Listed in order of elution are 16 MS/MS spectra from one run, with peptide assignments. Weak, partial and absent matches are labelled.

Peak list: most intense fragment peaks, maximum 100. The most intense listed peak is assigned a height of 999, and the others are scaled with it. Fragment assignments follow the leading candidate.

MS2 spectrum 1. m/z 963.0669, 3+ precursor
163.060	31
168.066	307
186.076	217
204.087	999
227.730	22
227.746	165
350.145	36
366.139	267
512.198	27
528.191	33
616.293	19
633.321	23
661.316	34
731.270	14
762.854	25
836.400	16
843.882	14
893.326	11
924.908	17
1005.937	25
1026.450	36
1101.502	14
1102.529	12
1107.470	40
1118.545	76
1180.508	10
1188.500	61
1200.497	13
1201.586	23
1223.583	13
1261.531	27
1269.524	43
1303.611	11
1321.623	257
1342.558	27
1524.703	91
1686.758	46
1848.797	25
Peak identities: none
Best candidate: no reliable match

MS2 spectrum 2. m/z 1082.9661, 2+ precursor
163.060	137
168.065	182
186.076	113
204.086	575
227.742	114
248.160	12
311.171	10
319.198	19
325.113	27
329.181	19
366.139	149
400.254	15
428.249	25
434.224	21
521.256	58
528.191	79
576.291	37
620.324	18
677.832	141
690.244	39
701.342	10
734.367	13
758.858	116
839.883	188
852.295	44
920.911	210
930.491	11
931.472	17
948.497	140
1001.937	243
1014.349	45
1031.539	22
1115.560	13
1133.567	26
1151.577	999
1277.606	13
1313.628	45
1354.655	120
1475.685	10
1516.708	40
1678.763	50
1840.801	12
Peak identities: 168.065 -> HexNAc-2H2O oxonium, 186.076 -> HexNAc-H2O oxonium, 204.086 -> HexNAc oxonium, 248.160 -> y2, 311.171 -> b3-H2O, 319.198 -> y3, 329.181 -> b3, 366.139 -> HexHexNAc oxonium, 400.254 -> a4, 428.249 -> b4, 434.224 -> y4, 521.256 -> y5, 528.191 -> Hex2HexNAc oxonium, 576.291 -> Y1^2+, 620.324 -> y6, 677.832 -> Y2^2+, 701.342 -> b7, 734.367 -> y7, 758.858 -> Y3^2+, 839.883 -> Y4^2+, 920.911 -> Y5^2+, 948.497 -> Y0, 1151.577 -> Y1, 1354.655 -> Y2, 1516.708 -> Y3, 1678.763 -> Y4, 1840.801 -> Y5
Best candidate: ITN(HexNAc2Hex5)VSDATK (90%)

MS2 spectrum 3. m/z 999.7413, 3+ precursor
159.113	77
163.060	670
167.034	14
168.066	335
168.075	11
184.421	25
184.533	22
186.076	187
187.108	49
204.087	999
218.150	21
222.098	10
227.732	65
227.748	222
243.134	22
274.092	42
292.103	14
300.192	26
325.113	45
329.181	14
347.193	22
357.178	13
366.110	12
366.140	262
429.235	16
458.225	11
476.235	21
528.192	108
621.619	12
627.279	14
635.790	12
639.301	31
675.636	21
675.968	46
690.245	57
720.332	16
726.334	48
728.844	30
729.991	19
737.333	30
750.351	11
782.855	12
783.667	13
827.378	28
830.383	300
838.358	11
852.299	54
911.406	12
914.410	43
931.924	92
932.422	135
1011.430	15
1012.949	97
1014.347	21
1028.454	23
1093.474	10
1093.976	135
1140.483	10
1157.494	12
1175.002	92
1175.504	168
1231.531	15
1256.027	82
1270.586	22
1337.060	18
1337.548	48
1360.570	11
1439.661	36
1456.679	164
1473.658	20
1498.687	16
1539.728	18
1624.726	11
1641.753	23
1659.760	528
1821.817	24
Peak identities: 159.113 -> a2, 168.066 -> HexNAc-2H2O oxonium, 186.076 -> HexNAc-H2O oxonium, 187.108 -> b2, 204.087 -> HexNAc oxonium, 218.150 -> y2, 243.134 -> internal LE, 300.192 -> b3, 329.181 -> y3-H2O, 347.193 -> y3, 357.178 -> internal LEN, 366.140 -> HexHexNAc oxonium, 429.235 -> b4, 458.225 -> y4-H2O, 476.235 -> y4, 528.192 -> Hex2HexNAc oxonium, 621.619 -> Y2^3+, 627.279 -> y11-NH3^2+, 635.790 -> y11^2+, 639.301 -> y5, 675.636 -> Y3^3+, 675.968 -> Y3^3+ isotope, 726.334 -> y6, 728.844 -> Y0^2+, 783.667 -> Y5^3+, 827.378 -> y7, 830.383 -> Y1^2+, 914.410 -> y8, 931.924 -> Y2^2+, 932.422 -> Y2^2+ isotope, 1011.430 -> y9-NH3, 1012.949 -> Y3^2+, 1028.454 -> y9, 1093.474 -> b10-NH3, 1093.976 -> Y4^2+, 1157.494 -> y10, 1175.002 -> Y5^2+, 1175.504 -> Y5^2+ isotope, 1270.586 -> y11, 1456.679 -> Y0, 1659.760 -> Y1
Best candidate: SVLENSTSYEEAK with an N-glycan of about 1541 Da, composition not settled (90%)

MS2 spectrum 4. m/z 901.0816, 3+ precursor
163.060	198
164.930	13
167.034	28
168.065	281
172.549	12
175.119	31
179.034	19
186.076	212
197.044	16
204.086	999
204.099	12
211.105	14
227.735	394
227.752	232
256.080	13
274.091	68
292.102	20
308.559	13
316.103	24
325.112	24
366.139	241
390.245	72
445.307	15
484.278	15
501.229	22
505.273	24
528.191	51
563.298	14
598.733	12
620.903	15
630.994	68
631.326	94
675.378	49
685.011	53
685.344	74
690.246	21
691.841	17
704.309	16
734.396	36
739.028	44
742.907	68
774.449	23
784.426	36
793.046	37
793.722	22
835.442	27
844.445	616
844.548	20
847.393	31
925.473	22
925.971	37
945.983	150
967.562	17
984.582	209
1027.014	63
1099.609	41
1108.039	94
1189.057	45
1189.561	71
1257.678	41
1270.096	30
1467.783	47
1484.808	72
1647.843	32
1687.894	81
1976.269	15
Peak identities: 168.065 -> HexNAc-2H2O oxonium, 175.119 -> y1, 186.076 -> HexNAc-H2O oxonium, 204.086 -> HexNAc oxonium, 211.105 -> b2-NH3, 366.139 -> HexHexNAc oxonium, 390.245 -> y3, 484.278 -> y9-NH3^2+, 501.229 -> b5, 505.273 -> y4, 528.191 -> Hex2HexNAc oxonium, 563.298 -> Y1^3+, 630.994 -> Y2^3+, 631.326 -> Y2^3+ isotope, 675.378 -> y6, 685.011 -> Y3^3+, 685.344 -> Y3^3+ isotope, 739.028 -> Y4^3+, 742.907 -> Y0^2+, 774.449 -> y7, 793.046 -> Y5^3+, 844.445 -> Y1^2+, 945.983 -> Y2^2+, 967.562 -> y9-NH3, 984.582 -> y9, 1027.014 -> Y3^2+, 1099.609 -> y10, 1108.039 -> Y4^2+, 1189.057 -> Y5^2+, 1189.561 -> Y5^2+ isotope, 1257.678 -> y12, 1484.808 -> Y0, 1687.894 -> Y1
Best candidate: LNGTDPIVAVDSKR with an N-glycan of about 1216 Da, composition not settled (90%)

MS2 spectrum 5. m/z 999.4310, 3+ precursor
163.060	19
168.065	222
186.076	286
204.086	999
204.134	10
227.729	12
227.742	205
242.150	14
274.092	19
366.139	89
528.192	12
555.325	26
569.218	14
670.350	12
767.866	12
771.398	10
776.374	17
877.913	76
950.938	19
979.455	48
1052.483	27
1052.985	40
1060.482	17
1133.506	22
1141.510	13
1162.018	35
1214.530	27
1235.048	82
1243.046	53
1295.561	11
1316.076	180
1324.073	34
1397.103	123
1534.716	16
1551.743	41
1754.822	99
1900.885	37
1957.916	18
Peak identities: 168.065 -> HexNAc-2H2O oxonium, 186.076 -> HexNAc-H2O oxonium, 204.086 -> HexNAc oxonium, 204.134 -> y2, 242.150 -> b2, 366.139 -> HexHexNAc oxonium, 528.192 -> Hex2HexNAc oxonium, 555.325 -> y5, 670.350 -> y6, 771.398 -> y7, 776.374 -> Y0^2+, 877.913 -> Y1^2+, 950.938 -> Y1+Fuc^2+, 979.455 -> Y2^2+, 1052.483 -> Y2+Fuc^2+, 1052.985 -> Y2+Fuc^2+ isotope, 1060.482 -> Y3^2+, 1141.510 -> Y4^2+, 1551.743 -> Y0, 1754.822 -> Y1, 1900.885 -> Y1+Fuc
Best candidate: IQDFN(HexNAc4Hex3Fuc1)YTDHTLGK (90%)

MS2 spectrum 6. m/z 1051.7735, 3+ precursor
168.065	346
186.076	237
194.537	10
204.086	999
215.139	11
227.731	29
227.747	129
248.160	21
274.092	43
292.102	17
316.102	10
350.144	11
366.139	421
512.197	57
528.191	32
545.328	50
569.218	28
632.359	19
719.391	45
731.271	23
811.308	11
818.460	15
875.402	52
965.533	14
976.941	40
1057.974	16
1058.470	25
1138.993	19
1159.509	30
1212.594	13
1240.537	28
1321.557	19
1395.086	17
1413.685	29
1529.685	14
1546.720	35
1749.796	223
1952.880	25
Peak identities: 168.065 -> HexNAc-2H2O oxonium, 186.076 -> HexNAc-H2O oxonium, 204.086 -> HexNAc oxonium, 215.139 -> internal IT, 248.160 -> y2, 366.139 -> HexHexNAc oxonium, 512.197 -> HexHexNAcFuc oxonium, 528.191 -> Hex2HexNAc oxonium, 545.328 -> y5, 632.359 -> y6, 719.391 -> y7, 811.308 -> b7-NH3, 818.460 -> y8, 875.402 -> Y1^2+, 965.533 -> y9, 976.941 -> Y2^2+, 1057.974 -> Y3^2+, 1058.470 -> Y3^2+ isotope, 1138.993 -> Y4^2+, 1212.594 -> y11, 1546.720 -> Y0, 1749.796 -> Y1, 1952.880 -> Y2
Best candidate: GNYSC(cam)FVSSPSITK plus an N-glycan near 1607 Da; its composition is open (90%)

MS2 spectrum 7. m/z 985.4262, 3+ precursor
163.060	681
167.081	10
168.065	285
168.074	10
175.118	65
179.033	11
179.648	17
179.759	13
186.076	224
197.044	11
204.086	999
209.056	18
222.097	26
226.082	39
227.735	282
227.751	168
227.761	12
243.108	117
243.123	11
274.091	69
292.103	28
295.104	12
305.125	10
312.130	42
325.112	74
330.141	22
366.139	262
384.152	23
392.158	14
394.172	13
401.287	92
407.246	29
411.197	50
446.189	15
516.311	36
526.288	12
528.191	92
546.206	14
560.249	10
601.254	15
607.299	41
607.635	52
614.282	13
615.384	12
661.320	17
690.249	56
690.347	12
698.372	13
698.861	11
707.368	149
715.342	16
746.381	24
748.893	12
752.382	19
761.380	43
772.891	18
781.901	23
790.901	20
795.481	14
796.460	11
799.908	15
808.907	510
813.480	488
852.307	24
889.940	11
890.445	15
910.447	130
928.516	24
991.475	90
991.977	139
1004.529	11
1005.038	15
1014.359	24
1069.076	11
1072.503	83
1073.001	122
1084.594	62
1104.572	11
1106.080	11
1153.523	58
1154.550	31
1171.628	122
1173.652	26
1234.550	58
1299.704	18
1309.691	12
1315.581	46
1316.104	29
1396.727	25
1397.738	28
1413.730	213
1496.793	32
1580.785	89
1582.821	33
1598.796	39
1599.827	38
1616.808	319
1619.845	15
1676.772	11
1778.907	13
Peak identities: 168.065 -> HexNAc-2H2O oxonium, 175.118 -> y1, 186.076 -> HexNAc-H2O oxonium, 204.086 -> HexNAc oxonium, 226.082 -> b2-NH3, 243.108 -> b2, 312.130 -> b3-H2O, 330.141 -> b3, 366.139 -> HexHexNAc oxonium, 401.287 -> y3, 407.246 -> y7^2+, 411.197 -> b4-H2O, 516.311 -> y4, 526.288 -> internal PTVDL, 528.191 -> Hex2HexNAc oxonium, 601.254 -> b6, 607.299 -> Y2^3+, 607.635 -> Y2^3+ isotope, 615.384 -> y5, 661.320 -> Y3^3+, 707.368 -> Y0^2+, 715.342 -> Y4^3+, 795.481 -> y7-H2O, 796.460 -> y7-NH3, 808.907 -> Y1^2+, 813.480 -> y7, 910.447 -> Y2^2+, 928.516 -> y8, 991.475 -> Y3^2+, 991.977 -> Y3^2+ isotope, 1072.503 -> Y4^2+, 1073.001 -> Y4^2+ isotope, 1084.594 -> y10, 1153.523 -> Y5^2+, 1171.628 -> y11, 1299.704 -> y12, 1413.730 -> Y0, 1616.808 -> Y1
Best candidate: NQSVGDPTVDLIR carrying about 1541 Da of N-glycan of unsettled composition (90%)

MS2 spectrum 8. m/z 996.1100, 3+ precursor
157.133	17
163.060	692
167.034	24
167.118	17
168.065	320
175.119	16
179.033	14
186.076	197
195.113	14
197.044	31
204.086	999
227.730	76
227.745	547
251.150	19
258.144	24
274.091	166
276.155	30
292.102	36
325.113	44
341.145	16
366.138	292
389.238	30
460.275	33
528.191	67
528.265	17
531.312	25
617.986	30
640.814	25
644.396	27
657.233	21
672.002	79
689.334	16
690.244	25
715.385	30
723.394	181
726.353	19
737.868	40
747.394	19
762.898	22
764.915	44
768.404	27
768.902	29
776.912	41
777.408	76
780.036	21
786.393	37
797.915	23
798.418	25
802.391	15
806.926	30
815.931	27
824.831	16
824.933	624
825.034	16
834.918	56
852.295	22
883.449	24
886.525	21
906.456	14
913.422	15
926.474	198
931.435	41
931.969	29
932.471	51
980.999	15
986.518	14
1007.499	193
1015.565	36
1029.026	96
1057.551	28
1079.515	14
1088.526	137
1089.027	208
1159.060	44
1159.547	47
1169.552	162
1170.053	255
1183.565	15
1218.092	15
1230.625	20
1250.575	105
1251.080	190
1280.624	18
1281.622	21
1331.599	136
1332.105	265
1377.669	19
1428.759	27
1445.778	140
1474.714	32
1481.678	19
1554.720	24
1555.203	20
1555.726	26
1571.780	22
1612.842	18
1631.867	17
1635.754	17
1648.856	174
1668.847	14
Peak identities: 168.065 -> HexNAc-2H2O oxonium, 186.076 -> HexNAc-H2O oxonium, 204.086 -> HexNAc oxonium, 258.144 -> y2-H2O, 276.155 -> y2, 366.138 -> HexHexNAc oxonium, 389.238 -> y3, 460.275 -> y4, 528.191 -> Hex2HexNAc oxonium, 531.312 -> y5, 617.986 -> Y2^3+, 644.396 -> y6, 672.002 -> Y3^3+, 723.394 -> Y0^2+, 780.036 -> Y5^3+, 802.391 -> b7, 824.933 -> Y1^2+, 886.525 -> y8, 926.474 -> Y2^2+, 986.518 -> b9, 1007.499 -> Y3^2+, 1015.565 -> y9, 1057.551 -> b10, 1088.526 -> Y4^2+, 1089.027 -> Y4^2+ isotope, 1169.552 -> Y5^2+, 1170.053 -> Y5^2+ isotope, 1445.778 -> Y0, 1648.856 -> Y1
Best candidate: NSTKEEILAALEK with an N-glycan of about 1541 Da, composition not settled (90%)

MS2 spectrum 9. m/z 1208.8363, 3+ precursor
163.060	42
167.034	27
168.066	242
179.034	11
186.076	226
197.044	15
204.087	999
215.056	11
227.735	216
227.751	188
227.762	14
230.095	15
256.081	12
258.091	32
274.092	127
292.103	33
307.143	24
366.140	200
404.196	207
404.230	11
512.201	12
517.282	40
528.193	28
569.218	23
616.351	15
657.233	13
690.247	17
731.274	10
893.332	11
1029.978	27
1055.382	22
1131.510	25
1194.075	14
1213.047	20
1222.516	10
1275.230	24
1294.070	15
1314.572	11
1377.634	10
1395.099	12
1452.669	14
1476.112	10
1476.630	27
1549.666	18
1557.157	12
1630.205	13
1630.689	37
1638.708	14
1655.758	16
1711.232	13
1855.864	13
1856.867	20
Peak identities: 168.066 -> HexNAc-2H2O oxonium, 186.076 -> HexNAc-H2O oxonium, 204.087 -> HexNAc oxonium, 230.095 -> internal PC(cam)-CO, 258.091 -> internal PC(cam), 307.143 -> y2, 366.140 -> HexHexNAc oxonium, 404.196 -> y3, 512.201 -> HexHexNAcFuc oxonium, 517.282 -> y4, 528.193 -> Hex2HexNAc oxonium, 616.351 -> y5, 1029.978 -> Y1^2+, 1131.510 -> Y2^2+, 1222.516 -> b11-H2O, 1452.669 -> b13, 1855.864 -> Y0, 1856.867 -> Y0 isotope
Best candidate: SVEFTSC(cam)NDTVVIPC(cam)K with an N-glycan of about 1769 Da, composition not settled (90%)

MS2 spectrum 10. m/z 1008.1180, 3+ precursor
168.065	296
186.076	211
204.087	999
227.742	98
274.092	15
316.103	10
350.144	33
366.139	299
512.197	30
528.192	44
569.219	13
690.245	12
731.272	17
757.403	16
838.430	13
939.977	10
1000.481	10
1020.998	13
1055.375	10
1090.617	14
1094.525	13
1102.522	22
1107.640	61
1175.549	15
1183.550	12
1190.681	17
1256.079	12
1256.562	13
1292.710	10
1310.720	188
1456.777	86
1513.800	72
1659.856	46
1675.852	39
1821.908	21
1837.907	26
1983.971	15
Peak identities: none
Best candidate: unidentified

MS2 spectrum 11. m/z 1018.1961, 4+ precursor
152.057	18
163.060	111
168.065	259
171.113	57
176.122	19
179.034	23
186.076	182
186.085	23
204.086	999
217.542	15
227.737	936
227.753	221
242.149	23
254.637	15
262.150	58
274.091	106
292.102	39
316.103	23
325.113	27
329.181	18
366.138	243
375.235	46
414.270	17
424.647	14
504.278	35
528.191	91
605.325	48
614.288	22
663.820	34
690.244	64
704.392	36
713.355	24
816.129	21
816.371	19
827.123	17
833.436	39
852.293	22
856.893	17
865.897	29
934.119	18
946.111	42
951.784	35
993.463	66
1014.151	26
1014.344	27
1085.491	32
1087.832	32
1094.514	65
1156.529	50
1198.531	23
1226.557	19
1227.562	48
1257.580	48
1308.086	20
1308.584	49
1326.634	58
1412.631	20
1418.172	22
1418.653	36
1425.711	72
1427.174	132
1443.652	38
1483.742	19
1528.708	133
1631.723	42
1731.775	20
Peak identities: 168.065 -> HexNAc-2H2O oxonium, 171.113 -> b2, 186.076 -> HexNAc-H2O oxonium, 204.086 -> HexNAc oxonium, 242.149 -> b3, 262.150 -> y2, 329.181 -> b4, 366.138 -> HexHexNAc oxonium, 375.235 -> y3, 504.278 -> y4, 528.191 -> Hex2HexNAc oxonium, 605.325 -> y5, 614.288 -> b12^2+, 663.820 -> b13^2+, 704.392 -> y6, 713.355 -> b14^2+, 833.436 -> y7, 951.784 -> Y0^3+, 993.463 -> y8, 1094.514 -> y9, 1156.529 -> b11, 1227.562 -> b12, 1257.580 -> y10, 1326.634 -> b13, 1425.711 -> b14, 1427.174 -> Y0^2+, 1528.708 -> Y1^2+
Best candidate: GIASLTMDTHEAVVGNYTC(cam)EVTELSR carrying about 1216 Da of N-glycan of unsettled composition (90%)

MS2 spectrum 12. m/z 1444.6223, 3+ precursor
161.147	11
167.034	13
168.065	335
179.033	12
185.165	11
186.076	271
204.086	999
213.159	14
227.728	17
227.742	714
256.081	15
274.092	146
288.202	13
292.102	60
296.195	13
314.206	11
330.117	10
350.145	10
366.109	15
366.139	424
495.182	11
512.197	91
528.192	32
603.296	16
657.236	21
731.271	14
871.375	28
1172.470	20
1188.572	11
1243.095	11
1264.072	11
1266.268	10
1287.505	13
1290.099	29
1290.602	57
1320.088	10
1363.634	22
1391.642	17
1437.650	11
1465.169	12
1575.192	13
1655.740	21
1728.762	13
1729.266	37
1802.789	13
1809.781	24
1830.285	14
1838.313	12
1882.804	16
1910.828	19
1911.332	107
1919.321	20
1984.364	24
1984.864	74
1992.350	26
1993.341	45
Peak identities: 168.065 -> HexNAc-2H2O oxonium, 185.165 -> a2, 186.076 -> HexNAc-H2O oxonium, 204.086 -> HexNAc oxonium, 213.159 -> b2, 288.202 -> y2, 296.195 -> b3-H2O, 314.206 -> b3, 366.139 -> HexHexNAc oxonium, 512.197 -> HexHexNAcFuc oxonium, 528.192 -> Hex2HexNAc oxonium, 871.375 -> y6, 1172.470 -> y9, 1188.572 -> Y0^2+, 1287.505 -> y10, 1290.099 -> Y1^2+, 1290.602 -> Y1^2+ isotope, 1391.642 -> Y2^2+
Best candidate: VLTLANFTTKDEGDYMC(cam)ELR with an N-glycan of about 1956 Da, composition not settled (90%)

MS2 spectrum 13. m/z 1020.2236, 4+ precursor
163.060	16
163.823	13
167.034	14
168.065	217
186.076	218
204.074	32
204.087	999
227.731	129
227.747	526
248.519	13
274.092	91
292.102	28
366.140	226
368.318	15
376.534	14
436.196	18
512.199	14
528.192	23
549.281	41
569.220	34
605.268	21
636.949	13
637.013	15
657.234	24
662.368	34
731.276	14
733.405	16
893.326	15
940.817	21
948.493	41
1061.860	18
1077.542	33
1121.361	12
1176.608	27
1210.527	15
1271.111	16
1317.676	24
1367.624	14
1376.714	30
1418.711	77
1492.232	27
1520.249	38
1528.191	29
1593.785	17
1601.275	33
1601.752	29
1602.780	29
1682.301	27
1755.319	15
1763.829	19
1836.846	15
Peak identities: 168.065 -> HexNAc-2H2O oxonium, 186.076 -> HexNAc-H2O oxonium, 204.087 -> HexNAc oxonium, 366.140 -> HexHexNAc oxonium, 436.196 -> y3, 512.199 -> HexHexNAcFuc oxonium, 528.192 -> Hex2HexNAc oxonium, 549.281 -> y4, 605.268 -> b6, 662.368 -> y5, 733.405 -> y6, 948.493 -> y9, 1077.542 -> y10, 1176.608 -> y11, 1376.714 -> y13, 1418.711 -> Y1^2+, 1520.249 -> Y2^2+, 1601.275 -> Y3^2+, 1682.301 -> Y4^2+
Best candidate: GSQGQFPLTQNVTVVEGGTAILTC(cam)R, glycosylated (about 1445 Da of glycan, composition uncertain) (90%)

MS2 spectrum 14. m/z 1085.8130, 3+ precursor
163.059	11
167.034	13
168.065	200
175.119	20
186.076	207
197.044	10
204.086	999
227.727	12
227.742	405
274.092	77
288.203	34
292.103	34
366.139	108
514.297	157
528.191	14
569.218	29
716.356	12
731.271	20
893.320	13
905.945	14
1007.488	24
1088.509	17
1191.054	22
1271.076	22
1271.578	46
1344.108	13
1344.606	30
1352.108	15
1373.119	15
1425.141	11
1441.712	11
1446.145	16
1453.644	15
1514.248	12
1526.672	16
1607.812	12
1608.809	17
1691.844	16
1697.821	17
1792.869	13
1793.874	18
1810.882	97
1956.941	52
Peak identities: 168.065 -> HexNAc-2H2O oxonium, 175.119 -> y1, 186.076 -> HexNAc-H2O oxonium, 204.086 -> HexNAc oxonium, 288.203 -> y2, 366.139 -> HexHexNAc oxonium, 514.297 -> y4, 528.191 -> Hex2HexNAc oxonium, 716.356 -> y6, 905.945 -> Y1^2+, 1007.488 -> Y2^2+, 1088.509 -> Y3^2+, 1607.812 -> Y0, 1608.809 -> Y0 isotope, 1810.882 -> Y1, 1956.941 -> Y1+Fuc
Best candidate: EQLFFNLSDPELR carrying about 1648 Da of N-glycan of unsettled composition (90%)

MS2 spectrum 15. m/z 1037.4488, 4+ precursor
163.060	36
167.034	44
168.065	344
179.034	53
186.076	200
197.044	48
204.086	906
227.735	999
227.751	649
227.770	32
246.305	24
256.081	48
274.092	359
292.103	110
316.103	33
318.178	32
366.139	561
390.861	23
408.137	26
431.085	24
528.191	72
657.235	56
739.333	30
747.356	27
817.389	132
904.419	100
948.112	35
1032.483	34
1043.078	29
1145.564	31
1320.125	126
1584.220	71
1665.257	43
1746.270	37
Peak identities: 168.065 -> HexNAc-2H2O oxonium, 186.076 -> HexNAc-H2O oxonium, 204.086 -> HexNAc oxonium, 274.092 -> NeuAc-H2O oxonium, 292.103 -> NeuAc oxonium, 318.178 -> y3, 366.139 -> HexHexNAc oxonium, 528.191 -> Hex2HexNAc oxonium, 657.235 -> HexHexNAcNeuAc oxonium, 817.389 -> y7, 904.419 -> y8, 948.112 -> Y2^3+, 1032.483 -> y9, 1145.564 -> y10, 1320.125 -> Y1^2+
Best candidate: SLGEVN(HexNAc3Hex5NeuAc1)FTATAEALQSPELC(cam)GNK (90%)

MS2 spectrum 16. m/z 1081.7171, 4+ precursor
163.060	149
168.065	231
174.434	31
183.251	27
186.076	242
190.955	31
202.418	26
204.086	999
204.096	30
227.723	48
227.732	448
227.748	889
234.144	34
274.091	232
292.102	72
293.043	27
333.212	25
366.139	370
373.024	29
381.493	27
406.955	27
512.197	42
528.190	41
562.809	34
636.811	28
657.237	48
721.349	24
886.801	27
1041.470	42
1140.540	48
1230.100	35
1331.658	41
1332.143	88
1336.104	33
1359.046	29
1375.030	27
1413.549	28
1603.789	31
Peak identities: none
Best candidate: no confident match

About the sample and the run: Protein cleavage by trypsin. For these spectra the fragmentation method was HCD.